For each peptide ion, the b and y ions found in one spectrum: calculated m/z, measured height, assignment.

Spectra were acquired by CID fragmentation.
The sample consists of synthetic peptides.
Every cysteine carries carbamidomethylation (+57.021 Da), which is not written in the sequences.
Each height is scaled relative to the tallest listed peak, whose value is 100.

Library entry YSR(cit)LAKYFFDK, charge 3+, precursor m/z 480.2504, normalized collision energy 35
147.113	5	y(1)
205.108	1	y(3)^2
251.103	19	b(2)
262.140	3	y(2)
278.642	3	y(4)^2
360.706	26	b(6)^2
408.188	9	b(3)
409.208	24	y(3)
424.221	19	y(6)^2
442.237	4	b(7)^2
459.740	37	y(7)^2
515.771	1	b(8)^2
516.282	71	y(8)^2
521.272	5	b(4)
556.277	22	y(4)
589.306	2	b(9)^2
592.309	7	b(5)
594.824	59	y(9)^2
638.340	100	y(10)^2
646.819	12	b(10)^2
719.340	27	y(5)
720.404	15	b(6)
847.435	2	y(6)
883.467	2	b(7)
918.472	1	y(7)
1030.536	1	b(8)
1031.556	4	y(8)

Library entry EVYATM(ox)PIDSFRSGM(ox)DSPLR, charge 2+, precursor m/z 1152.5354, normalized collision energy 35
472.288	100	y(4)
564.266	2	b(5)
634.806	10	y(11)^2
711.302	9	b(6)
734.350	2	y(6)
791.372	1	y(7)
797.388	4	y(14)^2
808.355	9	b(7)
870.906	1	y(15)^2
878.404	1	y(8)
921.439	4	b(8)
1034.505	1	y(9)
1036.466	11	b(9)
1123.498	1	b(10)
1268.605	58	y(11)
1270.566	1	b(11)
1383.632	3	y(12)
1426.667	1	b(12)
1593.769	2	y(14)
1832.783	43	b(16)
1919.815	1	b(17)

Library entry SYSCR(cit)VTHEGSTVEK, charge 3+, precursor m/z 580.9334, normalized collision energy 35
251.103	7	b(2)
338.135	1	b(3)
443.717	3	y(8)^2
494.241	4	y(9)^2
496.716	3	b(8)^2
543.775	4	y(10)^2
561.238	18	b(9)^2
563.304	5	y(5)
620.325	1	y(6)
622.318	3	y(11)^2
702.333	11	y(12)^2
745.849	100	y(13)^2
749.368	1	y(7)

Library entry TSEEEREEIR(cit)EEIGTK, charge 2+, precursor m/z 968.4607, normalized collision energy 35
305.182	2	y(3)
318.130	2	b(3)
418.266	34	y(4)
495.704	2	b(8)^2
547.309	41	y(5)
552.246	4	b(9)^2
576.215	3	b(5)
602.806	4	y(10)^2
630.789	2	b(10)^2
676.351	100	y(6)
680.857	13	y(11)^2
695.310	5	b(11)^2
732.316	7	b(6)
745.378	3	y(12)^2
809.900	19	y(13)^2
816.373	7	b(13)^2
833.436	12	y(7)
844.884	7	b(14)^2
861.358	15	b(7)
874.421	15	y(14)^2
917.937	6	y(15)^2
990.401	31	b(8)
1075.563	7	y(9)
1103.485	25	b(9)
1260.570	18	b(10)
1360.707	1	y(11)
1389.613	14	b(11)
1518.655	11	b(12)
1631.740	12	b(13)
1688.761	4	b(14)
1789.809	2	b(15)